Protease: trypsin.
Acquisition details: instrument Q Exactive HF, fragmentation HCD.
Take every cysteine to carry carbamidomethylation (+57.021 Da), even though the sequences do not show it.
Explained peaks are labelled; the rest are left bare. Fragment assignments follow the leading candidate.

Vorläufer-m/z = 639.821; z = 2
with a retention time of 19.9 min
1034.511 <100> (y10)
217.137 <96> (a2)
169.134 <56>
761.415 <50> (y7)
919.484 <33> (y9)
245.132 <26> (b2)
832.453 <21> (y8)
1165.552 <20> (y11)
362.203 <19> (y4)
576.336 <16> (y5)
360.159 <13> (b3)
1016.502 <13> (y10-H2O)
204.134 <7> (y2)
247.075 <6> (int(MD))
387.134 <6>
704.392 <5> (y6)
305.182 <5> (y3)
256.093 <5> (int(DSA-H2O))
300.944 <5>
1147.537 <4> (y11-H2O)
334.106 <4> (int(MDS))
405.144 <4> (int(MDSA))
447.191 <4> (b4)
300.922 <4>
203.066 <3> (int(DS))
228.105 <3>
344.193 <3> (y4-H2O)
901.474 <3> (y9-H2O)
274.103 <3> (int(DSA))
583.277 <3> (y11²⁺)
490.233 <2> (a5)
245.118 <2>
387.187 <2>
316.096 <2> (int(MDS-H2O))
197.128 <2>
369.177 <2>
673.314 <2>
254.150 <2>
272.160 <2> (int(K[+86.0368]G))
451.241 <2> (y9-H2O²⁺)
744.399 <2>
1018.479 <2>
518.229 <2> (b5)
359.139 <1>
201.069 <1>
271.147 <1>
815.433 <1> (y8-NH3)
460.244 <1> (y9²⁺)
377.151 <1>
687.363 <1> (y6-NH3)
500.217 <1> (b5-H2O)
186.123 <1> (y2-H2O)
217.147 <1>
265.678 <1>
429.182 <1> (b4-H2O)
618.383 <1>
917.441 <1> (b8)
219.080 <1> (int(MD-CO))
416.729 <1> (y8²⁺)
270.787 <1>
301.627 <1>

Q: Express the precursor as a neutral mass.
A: 1277.627 Da, found by subtracting 1.00728 from the m/z and multiplying the difference by 2.

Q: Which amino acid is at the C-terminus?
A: It is lysine (K).

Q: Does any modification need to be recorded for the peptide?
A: Yes. What should be reported: hydroxyisobutyrylation on K8.

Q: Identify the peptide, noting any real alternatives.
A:
  IMDSAGQK[+86.0368]GTGK	highly likely, 90%

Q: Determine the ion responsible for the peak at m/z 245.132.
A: m/z 245.132 represents b2, namely the first 2 residues (IM), charge 1+.

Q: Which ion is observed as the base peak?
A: The peak at m/z 1034.511 comes from y10, that is, the last 10 residues (DSAGQKGTGK), charge 1+.

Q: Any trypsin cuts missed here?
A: Zero missed sites.